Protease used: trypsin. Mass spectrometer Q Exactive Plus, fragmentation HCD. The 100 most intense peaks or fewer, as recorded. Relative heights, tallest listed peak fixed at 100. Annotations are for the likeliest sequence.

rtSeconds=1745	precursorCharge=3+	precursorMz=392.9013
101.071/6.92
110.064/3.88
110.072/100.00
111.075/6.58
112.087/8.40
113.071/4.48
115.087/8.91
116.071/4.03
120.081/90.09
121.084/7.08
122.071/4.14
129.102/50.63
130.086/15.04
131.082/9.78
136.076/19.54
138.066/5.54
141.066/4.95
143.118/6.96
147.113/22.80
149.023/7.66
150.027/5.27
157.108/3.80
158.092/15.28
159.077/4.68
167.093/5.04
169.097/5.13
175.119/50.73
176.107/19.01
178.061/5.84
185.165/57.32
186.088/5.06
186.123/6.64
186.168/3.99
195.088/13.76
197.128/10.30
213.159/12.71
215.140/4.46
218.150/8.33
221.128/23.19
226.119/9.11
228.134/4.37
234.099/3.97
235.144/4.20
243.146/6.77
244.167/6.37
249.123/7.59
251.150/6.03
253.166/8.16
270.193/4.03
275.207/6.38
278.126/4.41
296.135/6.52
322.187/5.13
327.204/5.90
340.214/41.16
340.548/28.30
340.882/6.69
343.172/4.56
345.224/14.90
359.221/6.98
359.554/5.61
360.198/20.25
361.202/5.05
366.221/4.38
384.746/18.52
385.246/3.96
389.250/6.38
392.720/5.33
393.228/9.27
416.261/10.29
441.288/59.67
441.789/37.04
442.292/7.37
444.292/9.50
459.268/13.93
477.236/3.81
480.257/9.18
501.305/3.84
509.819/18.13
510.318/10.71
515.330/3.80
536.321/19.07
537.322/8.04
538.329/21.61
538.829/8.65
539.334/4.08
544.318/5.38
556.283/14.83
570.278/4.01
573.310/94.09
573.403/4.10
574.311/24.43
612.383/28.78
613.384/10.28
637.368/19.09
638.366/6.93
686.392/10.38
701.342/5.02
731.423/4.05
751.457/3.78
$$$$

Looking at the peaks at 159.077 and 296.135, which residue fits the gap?
The difference is 137.058, which corresponds to histidine (H), residue mass 137.059.

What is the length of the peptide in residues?
11 residues.

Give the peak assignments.
175.119 → y1 +R
345.224 → y3 +GL
444.292 → y4 +V
515.330 → y5 +A
612.383 → y6 +P
384.746 → y7 2+ +R
441.288 → y8 2+ +I
509.819 → y9 2+ +H
340.214 → y9 3+
538.329 → y10 2+ +G
359.221 → y10 3+
159.077 → b2 +TG
296.135 → b3 +H
157.108 → y1-H2O
158.092 → y1-NH3
270.193 → y2-H2O
751.457 → y7-NH3
501.305 → y9-NH3 2+
141.066 → b2-H2O
278.126 → b3-H2O
131.082 → a2
228.134 → internal AVG
110.072 → imm(H)
112.087 → imm(R-NH3)
111.075 → imm(H) 13C
340.548 → y9 3+ 13C
340.882 → y9 3+ 13C2
359.554 → y10 3+ 13C
385.246 → y7 2+ 13C
441.789 → y8 2+ 13C
442.292 → y8 2+ 13C2
510.318 → y9 2+ 13C
538.829 → y10 2+ 13C
539.334 → y10 2+ 13C2
613.384 → y6 13C

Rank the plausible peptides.
TGHIRPAVGLR
Probability: 90%